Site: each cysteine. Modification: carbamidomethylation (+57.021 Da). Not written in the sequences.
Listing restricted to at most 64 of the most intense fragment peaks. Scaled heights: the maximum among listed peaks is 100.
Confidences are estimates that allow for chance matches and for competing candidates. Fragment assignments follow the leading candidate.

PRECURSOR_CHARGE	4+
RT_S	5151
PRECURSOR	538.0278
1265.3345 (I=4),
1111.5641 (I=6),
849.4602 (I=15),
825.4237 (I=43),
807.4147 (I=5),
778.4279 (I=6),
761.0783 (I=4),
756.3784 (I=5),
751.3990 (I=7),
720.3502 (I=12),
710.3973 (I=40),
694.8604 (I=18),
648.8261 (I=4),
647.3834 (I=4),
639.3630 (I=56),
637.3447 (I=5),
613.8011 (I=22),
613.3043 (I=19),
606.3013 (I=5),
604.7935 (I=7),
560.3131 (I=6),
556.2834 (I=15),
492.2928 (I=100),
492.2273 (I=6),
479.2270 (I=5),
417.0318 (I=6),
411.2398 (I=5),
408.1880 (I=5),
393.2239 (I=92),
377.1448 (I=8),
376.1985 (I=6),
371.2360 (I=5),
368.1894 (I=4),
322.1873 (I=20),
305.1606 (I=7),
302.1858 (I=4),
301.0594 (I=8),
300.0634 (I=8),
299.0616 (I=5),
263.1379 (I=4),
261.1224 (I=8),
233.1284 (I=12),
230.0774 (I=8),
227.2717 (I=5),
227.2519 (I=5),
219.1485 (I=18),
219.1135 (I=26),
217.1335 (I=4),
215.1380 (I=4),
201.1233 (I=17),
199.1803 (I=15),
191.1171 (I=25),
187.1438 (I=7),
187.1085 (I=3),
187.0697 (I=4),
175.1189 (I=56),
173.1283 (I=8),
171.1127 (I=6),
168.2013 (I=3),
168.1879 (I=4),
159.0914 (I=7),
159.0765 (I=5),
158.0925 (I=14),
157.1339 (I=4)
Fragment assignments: 175.12 is y1 | 322.19 is y2 | 393.22 is y3 | 492.29 is y4 | 639.36 is y5 | 710.40 is y6 | 825.42 is y7 | 371.24 is b3 | 778.43 is b6 | 849.46 is b7 | 1111.56 is b9 | 556.28 is b9(2+) | 613.30 is b10(2+) | 720.35 is b12(2+) | 158.09 is y1-NH3 | 305.16 is y2-NH3 | 376.20 is y3-NH3 | 807.41 is y7-H2O | 604.79 is b10-NH3(2+) | 159.08 is internal DA-CO | 171.11 is internal VA | 187.07 is internal DA | 191.12 is internal FA-CO | 219.11 is internal FA | 230.08 is internal DN | 233.13 is internal PY-CO | 261.12 is internal PY | 377.14 is internal FDN | 479.23 is internal PYFA | 613.80 is b10(2+)+i
First choice: KKNPYFAFDNVDAFVAFR
Assignment confidence: 0.99
Chemical formula: C103H145N25O26
Monoisotopic mass: 2148.0793 Da
Precursor mass error: +1.3 ppm
Bonds covered: 12 of 17
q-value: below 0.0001
Protein: Metallo-beta-lactamase family protein (MXAN_2490, Q1D9G4)
Organism: Myxococcus xanthus
Neutral mass: 2148.082 Da
Residues the ladder does not order: K1-N3, P4-F6, F8-D9

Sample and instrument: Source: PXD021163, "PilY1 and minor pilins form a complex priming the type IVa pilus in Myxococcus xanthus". Sample: Myxococcus xanthus DK 1622. Conditions of this sample: strain: DK1622 derivative. Digestion was done with trypsin. The mass spectrometer was Q Exactive.